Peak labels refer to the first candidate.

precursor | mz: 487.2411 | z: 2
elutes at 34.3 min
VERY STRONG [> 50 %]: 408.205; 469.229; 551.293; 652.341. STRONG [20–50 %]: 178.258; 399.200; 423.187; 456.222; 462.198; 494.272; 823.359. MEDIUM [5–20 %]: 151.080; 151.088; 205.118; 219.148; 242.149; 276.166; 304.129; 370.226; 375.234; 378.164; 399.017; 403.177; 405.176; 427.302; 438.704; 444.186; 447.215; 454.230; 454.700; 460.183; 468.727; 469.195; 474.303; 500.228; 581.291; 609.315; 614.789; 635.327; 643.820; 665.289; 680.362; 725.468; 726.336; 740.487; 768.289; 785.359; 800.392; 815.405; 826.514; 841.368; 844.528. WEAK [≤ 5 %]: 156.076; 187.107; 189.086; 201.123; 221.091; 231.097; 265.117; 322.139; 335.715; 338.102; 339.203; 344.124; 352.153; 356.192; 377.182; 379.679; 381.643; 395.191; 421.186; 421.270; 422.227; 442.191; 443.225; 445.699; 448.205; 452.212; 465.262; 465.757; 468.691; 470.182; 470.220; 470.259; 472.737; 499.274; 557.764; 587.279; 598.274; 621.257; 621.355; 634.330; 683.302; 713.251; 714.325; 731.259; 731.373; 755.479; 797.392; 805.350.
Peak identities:
y1	156.076
y4	494.272
y5	551.293
y6	652.341
y7	815.405
y7 2+	408.205
b3	322.139
b4	423.187
y6-H2O	634.330
y7-H2O	797.392
y7-H2O 2+	399.200
b3-H2O	304.129
b4-H2O	405.176
b5-H2O	462.198
b8-H2O	800.392
a4	395.191
internal LQ	242.149
internal TY	265.117
internal PLQ	339.203
Best candidate: GTYTGPLQH
Chance of being right: 0.99
Mods: none | Theoretical neutral mass: 972.4665 Da | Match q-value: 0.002 | Protein: Cytosolic purine 5'-nucleotidase (NT5C2, P49902) | Position in protein: 315-323 | Organism: Homo sapiens | Order not shown by the fragments: G1-T2, P6-Q8

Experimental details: The sample analysed here came from Homo sapiens. The sample: material: brain tumor tissue; clinical group: medulloblastoma; extract: HLA class I immunoprecipitation (W6/32). The peptides were not produced by a protease digestion step. The instrument in this experiment was Orbitrap Fusion Lumos; ions were fragmented by CID.